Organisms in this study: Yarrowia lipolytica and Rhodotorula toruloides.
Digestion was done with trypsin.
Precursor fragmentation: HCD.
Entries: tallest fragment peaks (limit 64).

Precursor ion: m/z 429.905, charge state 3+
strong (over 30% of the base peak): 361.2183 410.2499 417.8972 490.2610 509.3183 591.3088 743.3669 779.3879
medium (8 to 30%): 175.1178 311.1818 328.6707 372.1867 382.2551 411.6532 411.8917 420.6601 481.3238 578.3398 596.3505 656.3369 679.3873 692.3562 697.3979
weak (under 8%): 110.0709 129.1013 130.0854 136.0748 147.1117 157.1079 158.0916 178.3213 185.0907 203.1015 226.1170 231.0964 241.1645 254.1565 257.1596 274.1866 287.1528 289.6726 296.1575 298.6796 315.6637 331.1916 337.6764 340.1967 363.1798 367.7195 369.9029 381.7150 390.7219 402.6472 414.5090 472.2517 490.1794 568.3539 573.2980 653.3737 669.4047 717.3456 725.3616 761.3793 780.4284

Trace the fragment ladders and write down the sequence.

The precursor ion at m/z 429.905 carries charge 3+, so its neutral mass is 1286.693 Da.

y ions: C-terminus first, starting mass water plus a proton (19.018):
y1 175.1178: +156.1000 = R
y2 274.1866: +99.0688 = V
y3 361.2183: +87.0317 = S
y4 490.2610: +129.0427 = E
y5 591.3088: +101.0478 = T
y6 692.3562: +101.0474 = T
y7 779.3879: +87.0317 = S
Step from the last y ion to MH+: 508.31 = a gap (residues unknown)

Beginning at a proton (1.007), read the b ions from the N-terminus:
b? 311.1818: +310.1745 = a gap (residues unknown)
b? 410.2499: +99.0681 = V
b? 509.3183: +99.0684 = V
b? 596.3505: +87.0322 = S
b? 697.3979: +101.0474 = T

What the steps support is <310.1745>VVSTTESVR; they leave the rest open.

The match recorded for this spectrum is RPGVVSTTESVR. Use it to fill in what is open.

- RPG: calculated 310.175, observed 310.1745
The whole peptide comes to 1286.694 Da, against 1286.693 measured.

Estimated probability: 99%
Assigned peaks: 175.1178 is y1, 274.1866 is y2, 361.2183 is y3, 490.2610 is y4, 591.3088 is y5, 296.1575 is y5++, 692.3562 is y6, 779.3879 is y7, 311.1818 is b3, 410.2499 is b4, 509.3183 is b5, 596.3505 is b6, 298.6796 is b6++, 697.3979 is b7, 157.1079 is y1-H2O, 158.0916 is y1-NH3, 257.1596 is y2-NH3, 472.2517 is y4-H2O, 573.2980 is y5-H2O, 287.1528 is y5-H2O++, 337.6764 is y6-H2O++, 761.3793 is y7-H2O, 578.3398 is b6-H2O, 289.6726 is b6-H2O++, 679.3873 is b7-H2O, 340.1967 is b7-H2O++, 780.4284 is b8-H2O, 390.7219 is b8-H2O++, 382.2551 is a4, 481.3238 is a5, 568.3539 is a6, 669.4047 is a7, 185.0907 is int TT-H2O, 203.1015 is int TT, 231.0964 is int TE